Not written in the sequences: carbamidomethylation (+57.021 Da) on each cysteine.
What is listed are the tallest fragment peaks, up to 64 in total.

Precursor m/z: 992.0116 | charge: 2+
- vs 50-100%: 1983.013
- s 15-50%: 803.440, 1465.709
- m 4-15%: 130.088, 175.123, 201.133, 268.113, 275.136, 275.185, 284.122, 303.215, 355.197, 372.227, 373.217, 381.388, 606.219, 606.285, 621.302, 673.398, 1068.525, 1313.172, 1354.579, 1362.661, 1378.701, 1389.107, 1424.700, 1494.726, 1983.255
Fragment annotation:
precursor: 1983.013
y7: 803.440
y2: 303.215
y12: 1378.701
Candidates:
#1 FKEISEAFDILSNADKR (90%)
PTMs: none; Elemental formula: C88H139N23O29; Intensity explained: 49%; Bond coverage: 3 of 16; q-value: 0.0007

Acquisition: The sample: organism: Schwanniomyces etchellsii; strain: CECT 11406; material: yeast cells. The proteins were cleaved with trypsin. The instrument in this experiment was TripleTOF 6600+.